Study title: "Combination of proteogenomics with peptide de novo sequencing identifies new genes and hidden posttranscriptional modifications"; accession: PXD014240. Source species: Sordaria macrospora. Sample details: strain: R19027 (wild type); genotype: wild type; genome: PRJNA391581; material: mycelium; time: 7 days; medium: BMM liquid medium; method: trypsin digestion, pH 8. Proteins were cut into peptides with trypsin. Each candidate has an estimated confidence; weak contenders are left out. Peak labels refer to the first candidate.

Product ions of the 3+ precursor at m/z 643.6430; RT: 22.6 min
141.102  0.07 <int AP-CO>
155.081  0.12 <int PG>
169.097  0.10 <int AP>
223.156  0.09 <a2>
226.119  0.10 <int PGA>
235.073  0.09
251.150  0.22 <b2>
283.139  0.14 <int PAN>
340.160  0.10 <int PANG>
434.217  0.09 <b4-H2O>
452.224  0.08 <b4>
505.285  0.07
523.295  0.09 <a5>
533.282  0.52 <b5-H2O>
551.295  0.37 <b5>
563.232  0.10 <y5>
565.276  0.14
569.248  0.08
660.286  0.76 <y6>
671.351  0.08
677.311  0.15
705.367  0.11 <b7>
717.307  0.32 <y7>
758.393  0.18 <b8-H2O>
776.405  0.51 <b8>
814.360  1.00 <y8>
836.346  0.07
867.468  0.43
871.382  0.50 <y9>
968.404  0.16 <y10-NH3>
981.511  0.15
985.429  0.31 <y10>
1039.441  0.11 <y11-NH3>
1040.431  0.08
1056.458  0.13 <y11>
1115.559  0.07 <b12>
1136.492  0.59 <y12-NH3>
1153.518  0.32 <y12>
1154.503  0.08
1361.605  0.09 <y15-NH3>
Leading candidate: HLNSVPGAPANGPGPGNC(cam)GR
P(correct): 0.99
Calculated monoisotopic mass: 1927.9071 Da
Precursor mass error: +0.0 ppm
Matched intensity: 84%
Backbone bonds with an ion: 12 of 19
Protein: Uncharacterized protein (SMACR_04238, A0A8S8ZR18)
Protein positions: 122-141
Taxon: Sordaria macrospora
Observed mass: 1927.907 Da
Residues whose order the peaks leave open: H1-L2, N3-S4, P6-G7, G16-R20